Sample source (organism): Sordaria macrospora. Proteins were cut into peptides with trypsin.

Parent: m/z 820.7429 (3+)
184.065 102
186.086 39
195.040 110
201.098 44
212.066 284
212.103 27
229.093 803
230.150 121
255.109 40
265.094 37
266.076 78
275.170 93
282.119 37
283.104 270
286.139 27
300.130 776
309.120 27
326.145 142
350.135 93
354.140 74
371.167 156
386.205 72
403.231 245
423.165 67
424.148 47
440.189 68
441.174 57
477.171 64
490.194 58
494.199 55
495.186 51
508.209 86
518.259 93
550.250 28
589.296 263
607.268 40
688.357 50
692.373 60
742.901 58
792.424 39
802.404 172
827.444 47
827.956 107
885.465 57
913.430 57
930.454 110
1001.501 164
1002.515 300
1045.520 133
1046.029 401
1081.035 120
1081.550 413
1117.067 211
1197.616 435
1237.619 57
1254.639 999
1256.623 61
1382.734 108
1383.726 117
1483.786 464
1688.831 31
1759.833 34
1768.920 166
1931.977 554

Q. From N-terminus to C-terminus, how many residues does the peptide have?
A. Its length is 25 residues.

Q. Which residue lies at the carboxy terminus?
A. Lysine [K].

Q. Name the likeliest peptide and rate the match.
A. NNAASAYDAVTKGPVAQNVADQGAK [99%]

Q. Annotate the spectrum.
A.
y3	275.170
y4	403.231
y5	518.259
y6	589.296
y7	688.357
y8	802.404
y9	930.454
y10	1001.501
y12	1197.616
y13	1254.639
y14	1382.734
y15	1483.786
y17(2+)	827.444
y18	1768.920
y19	1931.977
y21(2+)	1045.520
y22(2+)	1081.035
b2	229.093
b3	300.130
b4	371.167
y4-NH3	386.205
y9-NH3	913.430
y13-NH3	1237.619
b2-NH3	212.066
b3-H2O	282.119
b3-NH3	283.104
b4-NH3	354.140
b5-H2O	440.189
b5-NH3	441.174
a2	201.098
int. NA	186.086
int. TK	230.150
int. DAV	286.139
int. AYD	350.135
y14 M+1	1383.726

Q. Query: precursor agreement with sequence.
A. Expected m/z 820.7420; deviation +1.1 ppm.

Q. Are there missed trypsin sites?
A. 1 (after K12).

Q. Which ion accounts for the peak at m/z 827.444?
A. Identity of m/z 827.444: y17(2+) - the last 17 residues (AVTKGPVAQNVADQGAK), charge 2+.

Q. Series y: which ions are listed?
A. y3, y4, y5, y6, y7, y8, y9, y10, y12, y13, y14, y15, y17, y18, y19, y21 and y22.